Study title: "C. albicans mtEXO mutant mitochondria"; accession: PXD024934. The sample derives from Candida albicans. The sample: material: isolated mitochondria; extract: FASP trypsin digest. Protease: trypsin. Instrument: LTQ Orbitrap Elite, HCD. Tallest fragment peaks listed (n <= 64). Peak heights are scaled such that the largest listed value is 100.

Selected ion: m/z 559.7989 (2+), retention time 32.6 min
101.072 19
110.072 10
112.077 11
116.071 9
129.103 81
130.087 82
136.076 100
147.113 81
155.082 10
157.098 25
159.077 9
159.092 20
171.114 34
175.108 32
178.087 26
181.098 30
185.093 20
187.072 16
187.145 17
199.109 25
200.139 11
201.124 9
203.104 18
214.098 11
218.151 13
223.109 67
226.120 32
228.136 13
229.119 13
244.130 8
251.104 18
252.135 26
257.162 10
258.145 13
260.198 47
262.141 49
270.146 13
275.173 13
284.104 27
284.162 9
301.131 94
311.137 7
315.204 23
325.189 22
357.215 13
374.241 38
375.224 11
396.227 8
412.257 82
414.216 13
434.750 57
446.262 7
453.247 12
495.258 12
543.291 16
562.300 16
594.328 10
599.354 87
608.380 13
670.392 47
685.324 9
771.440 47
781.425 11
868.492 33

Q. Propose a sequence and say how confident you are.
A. YSPTAPQVQK (firm)

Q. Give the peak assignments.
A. imm(Q) (101.072); y1-H2O (129.103); y1-NH3 (130.087); imm(Y) (136.076); y1 (147.113); a2 (223.109); b2 (251.104); internal PTA-H2O (252.135); y2-H2O (257.162); y2-NH3 (258.145); internal PTA (270.146); y2 (275.173); internal PQV (325.189); y3-NH3 (357.215); y3 (374.241); internal APQV (396.227); y8++ (434.750); internal PQVQ (453.247); internal PTAPQ (495.258); internal PTAPQV (594.328); y5 (599.354); y6 (670.392); y7 (771.440); y8 (868.492)